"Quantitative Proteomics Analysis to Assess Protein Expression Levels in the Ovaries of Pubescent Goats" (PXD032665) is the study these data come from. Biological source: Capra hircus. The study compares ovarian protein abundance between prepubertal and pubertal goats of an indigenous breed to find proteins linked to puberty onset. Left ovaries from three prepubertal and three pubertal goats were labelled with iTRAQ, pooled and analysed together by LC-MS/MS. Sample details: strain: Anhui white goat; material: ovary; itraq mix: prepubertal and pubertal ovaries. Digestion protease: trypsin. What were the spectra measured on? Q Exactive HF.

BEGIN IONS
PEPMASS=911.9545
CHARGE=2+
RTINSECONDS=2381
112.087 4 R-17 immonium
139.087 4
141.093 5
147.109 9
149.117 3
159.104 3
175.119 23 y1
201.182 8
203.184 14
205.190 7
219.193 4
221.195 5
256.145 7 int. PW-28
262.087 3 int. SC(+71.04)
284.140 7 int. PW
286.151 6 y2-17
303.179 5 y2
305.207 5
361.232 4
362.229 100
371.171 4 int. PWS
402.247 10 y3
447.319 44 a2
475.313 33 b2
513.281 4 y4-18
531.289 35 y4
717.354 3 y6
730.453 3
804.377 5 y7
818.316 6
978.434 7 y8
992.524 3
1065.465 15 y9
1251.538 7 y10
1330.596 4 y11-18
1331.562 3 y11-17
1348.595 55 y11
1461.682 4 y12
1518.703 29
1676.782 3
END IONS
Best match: (+304.21)-GLPWSC(+71.04)SADEVQR
Confidence: 0.90
Mods: an iTRAQ 8-plex tag on the N-terminus and propionamide on C6 | Molecular formula: C71[13C]7H123N22[15N]O25S | Monoisotopic mass: 1821.8986 Da | Error: -2.3 ppm | Cleavages seen: 11 of 12 | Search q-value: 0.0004 | Precursor neutral mass: 1821.894 Da